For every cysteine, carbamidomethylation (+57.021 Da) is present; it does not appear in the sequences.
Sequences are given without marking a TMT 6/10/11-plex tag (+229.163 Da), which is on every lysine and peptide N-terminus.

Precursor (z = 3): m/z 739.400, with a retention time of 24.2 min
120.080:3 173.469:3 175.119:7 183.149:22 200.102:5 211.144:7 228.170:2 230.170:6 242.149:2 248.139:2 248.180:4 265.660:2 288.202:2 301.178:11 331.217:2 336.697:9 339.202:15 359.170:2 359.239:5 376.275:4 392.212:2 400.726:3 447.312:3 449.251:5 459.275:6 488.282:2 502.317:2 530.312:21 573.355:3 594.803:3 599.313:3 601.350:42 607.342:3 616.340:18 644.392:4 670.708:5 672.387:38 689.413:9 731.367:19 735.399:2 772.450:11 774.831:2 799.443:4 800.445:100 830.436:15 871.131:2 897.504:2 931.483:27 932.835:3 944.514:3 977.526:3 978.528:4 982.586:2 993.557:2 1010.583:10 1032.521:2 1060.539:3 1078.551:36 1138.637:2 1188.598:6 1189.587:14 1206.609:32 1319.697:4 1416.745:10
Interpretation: TQAAAQPIQFTVDQEALR (confident, 99%)
PTMs: only the fixed ones | Chemical formula: C94[13C]4H159N26[15N]O31 | Bond coverage: 17 of 17 | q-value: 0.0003 | Source protein: Ribonucleoside-diphosphate reductase (CTHT_0007080, G0RYL1) | Protein's organism: Chaetomium thermophilum | Order not shown by the fragments: none
Assigned peaks: 120.080 = Imm-F, 175.119 = y(1), 183.149 = int(PI-CO), 200.102 = int(QA), 211.144 = int(PI), 230.170 = cleaved tag, 242.149 = int(IQ), 288.202 = y(2), 331.217 = b(1), 339.202 = int(QPI), 359.239 = y(3), 459.275 = b(2), 488.282 = y(4), 502.317 = a(3), 530.312 = b(3), 573.355 = a(4), 594.803 = y(10)-H2O++, 599.313 = y(5)-NH3, 601.350 = b(4), 616.340 = y(5), 644.392 = a(5), 672.387 = b(5), 731.367 = y(6), 772.450 = a(6), 800.445 = b(6), 830.436 = y(7), 897.504 = b(7), 931.483 = y(8), 982.586 = a(8), 993.557 = b(8)-NH3, 1010.583 = b(8), 1060.539 = y(9)-H2O, 1078.551 = y(9), 1138.637 = b(9), 1188.598 = y(10)-H2O, 1189.587 = y(10)-NH3, 1206.609 = y(10), 1319.697 = y(11), 1416.745 = y(12)

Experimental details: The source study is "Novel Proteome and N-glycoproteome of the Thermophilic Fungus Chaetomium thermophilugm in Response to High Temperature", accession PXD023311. The sample derives from Thermochaetoides thermophila. The sample: strain: CGMCC 3.17990; material: mycelium; medium: CCM medium; time: 3 days growth; temperature: 30, 50 and 55 °C mixed in one TMT set; fraction: 1. Protein cleavage by trypsin. The spectra come from Q Exactive Plus, and fragmentation was by HCD.